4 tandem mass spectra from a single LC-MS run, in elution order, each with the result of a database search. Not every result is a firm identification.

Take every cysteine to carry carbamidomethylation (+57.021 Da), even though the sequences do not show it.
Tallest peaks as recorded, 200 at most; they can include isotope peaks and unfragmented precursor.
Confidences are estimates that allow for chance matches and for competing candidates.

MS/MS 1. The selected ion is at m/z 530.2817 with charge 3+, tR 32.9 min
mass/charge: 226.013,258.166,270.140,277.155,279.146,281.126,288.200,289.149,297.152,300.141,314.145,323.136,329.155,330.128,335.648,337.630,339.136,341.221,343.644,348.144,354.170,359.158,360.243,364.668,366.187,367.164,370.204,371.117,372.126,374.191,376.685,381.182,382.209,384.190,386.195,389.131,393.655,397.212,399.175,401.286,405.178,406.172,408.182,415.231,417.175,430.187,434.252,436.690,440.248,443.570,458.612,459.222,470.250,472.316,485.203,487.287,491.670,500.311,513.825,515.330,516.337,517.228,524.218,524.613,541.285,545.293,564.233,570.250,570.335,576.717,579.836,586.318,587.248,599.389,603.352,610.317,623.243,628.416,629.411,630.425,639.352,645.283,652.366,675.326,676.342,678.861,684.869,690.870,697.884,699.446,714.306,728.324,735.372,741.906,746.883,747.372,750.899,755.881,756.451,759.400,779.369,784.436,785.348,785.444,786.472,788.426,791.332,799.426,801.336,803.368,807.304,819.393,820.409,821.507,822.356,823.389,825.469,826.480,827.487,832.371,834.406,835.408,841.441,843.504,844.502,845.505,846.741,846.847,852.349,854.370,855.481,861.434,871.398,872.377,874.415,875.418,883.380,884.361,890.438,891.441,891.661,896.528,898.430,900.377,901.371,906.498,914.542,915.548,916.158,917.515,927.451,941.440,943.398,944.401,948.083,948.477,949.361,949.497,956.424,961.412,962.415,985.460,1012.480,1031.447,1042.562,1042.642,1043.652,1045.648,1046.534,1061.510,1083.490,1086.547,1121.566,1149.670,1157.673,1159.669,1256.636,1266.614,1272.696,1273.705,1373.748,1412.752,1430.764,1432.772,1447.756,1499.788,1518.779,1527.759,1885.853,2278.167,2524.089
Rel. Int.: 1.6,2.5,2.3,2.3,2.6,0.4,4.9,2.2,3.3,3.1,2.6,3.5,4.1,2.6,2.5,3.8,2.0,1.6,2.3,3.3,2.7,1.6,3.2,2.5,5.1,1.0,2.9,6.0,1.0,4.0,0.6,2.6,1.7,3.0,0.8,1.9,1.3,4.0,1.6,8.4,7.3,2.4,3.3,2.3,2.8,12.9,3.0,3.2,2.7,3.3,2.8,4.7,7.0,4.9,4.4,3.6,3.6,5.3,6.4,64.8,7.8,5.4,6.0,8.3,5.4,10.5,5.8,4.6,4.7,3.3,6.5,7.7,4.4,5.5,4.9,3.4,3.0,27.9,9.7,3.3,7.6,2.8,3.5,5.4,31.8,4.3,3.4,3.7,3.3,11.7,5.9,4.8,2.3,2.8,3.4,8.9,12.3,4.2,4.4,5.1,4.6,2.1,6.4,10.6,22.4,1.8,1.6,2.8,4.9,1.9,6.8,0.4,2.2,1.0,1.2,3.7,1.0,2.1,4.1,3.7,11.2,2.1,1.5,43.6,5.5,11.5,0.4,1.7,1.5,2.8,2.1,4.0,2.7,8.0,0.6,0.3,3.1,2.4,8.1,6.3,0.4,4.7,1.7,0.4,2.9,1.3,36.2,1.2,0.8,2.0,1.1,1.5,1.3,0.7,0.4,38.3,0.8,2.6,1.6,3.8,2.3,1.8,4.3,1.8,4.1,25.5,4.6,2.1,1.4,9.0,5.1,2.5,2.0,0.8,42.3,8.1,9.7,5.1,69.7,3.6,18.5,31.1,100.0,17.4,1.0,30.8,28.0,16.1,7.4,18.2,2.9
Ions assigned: no assignments
Interpretation: no reliable match
Measured neutral mass: 1587.823 Da

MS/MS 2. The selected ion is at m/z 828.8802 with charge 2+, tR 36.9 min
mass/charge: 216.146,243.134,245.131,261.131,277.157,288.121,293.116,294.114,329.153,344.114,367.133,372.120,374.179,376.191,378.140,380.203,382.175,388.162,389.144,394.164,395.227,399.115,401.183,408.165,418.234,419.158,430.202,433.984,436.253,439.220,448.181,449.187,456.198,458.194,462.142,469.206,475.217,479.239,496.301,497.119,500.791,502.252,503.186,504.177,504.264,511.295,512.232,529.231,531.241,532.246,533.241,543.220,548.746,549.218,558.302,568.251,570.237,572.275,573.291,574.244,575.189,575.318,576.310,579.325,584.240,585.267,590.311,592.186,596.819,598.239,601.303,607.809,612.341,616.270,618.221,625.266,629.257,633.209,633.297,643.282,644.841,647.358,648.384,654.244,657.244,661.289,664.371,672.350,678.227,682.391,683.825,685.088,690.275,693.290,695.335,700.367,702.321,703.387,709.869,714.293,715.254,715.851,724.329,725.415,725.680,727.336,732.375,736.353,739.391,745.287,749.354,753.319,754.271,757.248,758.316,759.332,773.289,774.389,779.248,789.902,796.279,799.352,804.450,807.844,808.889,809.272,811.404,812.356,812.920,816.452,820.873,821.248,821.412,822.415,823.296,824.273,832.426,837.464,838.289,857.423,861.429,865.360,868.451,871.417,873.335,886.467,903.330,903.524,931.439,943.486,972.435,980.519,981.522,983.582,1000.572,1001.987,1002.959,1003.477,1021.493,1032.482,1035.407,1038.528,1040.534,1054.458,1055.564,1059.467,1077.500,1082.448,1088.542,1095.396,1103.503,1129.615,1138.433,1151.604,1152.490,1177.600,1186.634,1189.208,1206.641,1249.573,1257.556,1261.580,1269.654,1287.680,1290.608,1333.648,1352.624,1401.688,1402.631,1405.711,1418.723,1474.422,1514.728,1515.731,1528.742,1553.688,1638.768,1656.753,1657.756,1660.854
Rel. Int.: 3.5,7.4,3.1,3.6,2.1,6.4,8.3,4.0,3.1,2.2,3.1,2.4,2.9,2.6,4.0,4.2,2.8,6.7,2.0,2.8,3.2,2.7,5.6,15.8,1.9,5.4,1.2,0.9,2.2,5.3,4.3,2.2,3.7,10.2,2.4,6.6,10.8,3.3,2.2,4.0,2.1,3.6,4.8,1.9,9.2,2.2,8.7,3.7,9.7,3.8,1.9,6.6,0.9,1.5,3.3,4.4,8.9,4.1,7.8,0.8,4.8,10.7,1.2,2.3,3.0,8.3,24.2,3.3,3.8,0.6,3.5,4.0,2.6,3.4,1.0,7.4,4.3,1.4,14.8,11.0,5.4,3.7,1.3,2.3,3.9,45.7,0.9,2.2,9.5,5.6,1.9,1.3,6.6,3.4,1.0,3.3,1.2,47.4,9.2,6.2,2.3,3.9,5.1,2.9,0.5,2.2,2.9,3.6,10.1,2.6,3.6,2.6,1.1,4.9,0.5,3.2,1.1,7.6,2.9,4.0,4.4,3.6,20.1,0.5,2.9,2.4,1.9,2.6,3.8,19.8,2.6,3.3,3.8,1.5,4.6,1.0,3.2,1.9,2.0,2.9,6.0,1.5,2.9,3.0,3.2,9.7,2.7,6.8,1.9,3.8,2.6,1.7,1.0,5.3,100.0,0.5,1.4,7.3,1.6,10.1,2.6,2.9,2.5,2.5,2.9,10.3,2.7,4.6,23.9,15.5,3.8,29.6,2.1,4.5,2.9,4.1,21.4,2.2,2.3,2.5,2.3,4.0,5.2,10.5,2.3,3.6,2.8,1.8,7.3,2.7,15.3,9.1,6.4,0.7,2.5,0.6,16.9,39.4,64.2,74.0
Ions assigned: 1657.756 [precursor isotope] | 703.387 [y6] | 1656.753 [precursor] | 816.452 [y7] | 575.318 [y5] | 678.227 [b6] | 823.296 [b7-H2O] | 1082.448 [b9] | 558.302 [y5-NH3] | 1054.458 [a9] | 824.273 [b7-NH3]
Interpretation: DDFGNEYLQASEIR 25%
Measured neutral mass: 1655.746 Da

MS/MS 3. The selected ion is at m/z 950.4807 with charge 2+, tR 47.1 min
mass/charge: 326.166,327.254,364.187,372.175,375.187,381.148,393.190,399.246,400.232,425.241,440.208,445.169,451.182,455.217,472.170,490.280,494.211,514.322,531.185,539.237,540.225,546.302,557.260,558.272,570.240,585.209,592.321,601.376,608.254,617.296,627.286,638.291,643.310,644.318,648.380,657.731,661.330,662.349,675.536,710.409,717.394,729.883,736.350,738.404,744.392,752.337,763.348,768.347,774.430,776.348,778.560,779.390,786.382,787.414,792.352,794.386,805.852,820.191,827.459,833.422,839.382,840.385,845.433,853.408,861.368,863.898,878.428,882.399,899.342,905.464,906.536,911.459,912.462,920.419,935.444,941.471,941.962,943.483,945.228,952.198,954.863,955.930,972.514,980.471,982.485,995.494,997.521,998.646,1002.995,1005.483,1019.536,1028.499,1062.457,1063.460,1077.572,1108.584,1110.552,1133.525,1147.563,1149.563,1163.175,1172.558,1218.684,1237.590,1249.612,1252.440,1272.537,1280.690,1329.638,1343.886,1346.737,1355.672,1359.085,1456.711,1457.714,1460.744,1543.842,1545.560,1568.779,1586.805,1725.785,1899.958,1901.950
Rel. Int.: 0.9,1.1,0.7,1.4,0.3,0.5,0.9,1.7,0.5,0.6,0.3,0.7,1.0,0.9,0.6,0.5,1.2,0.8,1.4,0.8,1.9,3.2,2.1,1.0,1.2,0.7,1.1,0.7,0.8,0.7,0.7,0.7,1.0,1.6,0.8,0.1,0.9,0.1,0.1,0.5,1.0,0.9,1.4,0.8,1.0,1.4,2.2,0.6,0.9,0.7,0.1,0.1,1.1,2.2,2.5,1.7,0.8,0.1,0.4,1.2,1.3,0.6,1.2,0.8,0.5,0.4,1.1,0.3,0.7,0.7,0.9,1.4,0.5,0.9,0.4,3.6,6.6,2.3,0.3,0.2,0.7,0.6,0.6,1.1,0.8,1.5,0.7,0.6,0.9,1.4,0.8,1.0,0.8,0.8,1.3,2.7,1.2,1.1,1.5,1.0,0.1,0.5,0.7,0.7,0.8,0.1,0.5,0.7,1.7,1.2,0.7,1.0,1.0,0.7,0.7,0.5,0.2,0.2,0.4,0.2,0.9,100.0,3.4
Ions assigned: no assignments
Interpretation: unidentified
Measured neutral mass: 1898.947 Da

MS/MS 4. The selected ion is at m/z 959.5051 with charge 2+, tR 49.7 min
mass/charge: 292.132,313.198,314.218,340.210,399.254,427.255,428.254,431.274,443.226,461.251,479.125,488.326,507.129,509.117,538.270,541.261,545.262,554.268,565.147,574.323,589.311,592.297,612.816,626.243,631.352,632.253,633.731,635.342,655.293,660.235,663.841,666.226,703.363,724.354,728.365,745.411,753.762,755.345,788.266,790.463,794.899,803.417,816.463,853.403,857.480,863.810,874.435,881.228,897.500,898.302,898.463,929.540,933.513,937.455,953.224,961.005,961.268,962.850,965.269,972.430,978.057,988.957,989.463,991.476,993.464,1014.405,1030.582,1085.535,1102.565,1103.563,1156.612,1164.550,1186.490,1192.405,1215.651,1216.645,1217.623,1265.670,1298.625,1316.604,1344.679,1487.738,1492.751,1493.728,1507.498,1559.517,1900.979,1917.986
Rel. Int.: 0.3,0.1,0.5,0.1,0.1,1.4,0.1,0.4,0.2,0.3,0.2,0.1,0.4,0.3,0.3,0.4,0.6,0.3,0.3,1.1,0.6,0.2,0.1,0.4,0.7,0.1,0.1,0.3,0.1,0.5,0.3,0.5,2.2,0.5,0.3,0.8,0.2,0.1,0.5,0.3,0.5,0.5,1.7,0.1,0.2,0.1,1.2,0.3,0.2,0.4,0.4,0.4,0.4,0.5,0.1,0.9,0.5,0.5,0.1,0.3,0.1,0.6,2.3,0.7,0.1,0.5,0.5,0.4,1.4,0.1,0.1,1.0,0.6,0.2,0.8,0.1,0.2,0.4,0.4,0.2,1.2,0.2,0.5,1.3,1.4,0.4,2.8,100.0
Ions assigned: 816.463 [b7] | 1102.565 [y12] | 1215.651 [y13] | 745.411 [y8] | 1085.535 [y12-NH3] | 1103.563 [y12 isotope] | 1216.645 [y13 isotope]
Interpretation: INQIFSIGGDQDLGGGKAK 60%
Measured neutral mass: 1916.996 Da

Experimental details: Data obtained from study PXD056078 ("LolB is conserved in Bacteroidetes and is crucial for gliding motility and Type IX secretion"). Source organism: Flavobacterium johnsoniae. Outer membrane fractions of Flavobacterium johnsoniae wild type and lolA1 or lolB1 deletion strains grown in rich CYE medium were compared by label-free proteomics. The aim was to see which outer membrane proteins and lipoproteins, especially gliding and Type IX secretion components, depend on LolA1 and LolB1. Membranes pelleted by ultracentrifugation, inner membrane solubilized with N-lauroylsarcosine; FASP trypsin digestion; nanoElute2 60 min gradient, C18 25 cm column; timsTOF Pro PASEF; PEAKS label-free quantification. Peptides were produced with trypsin as the protease. Note that the instrument was timsTOF Pro.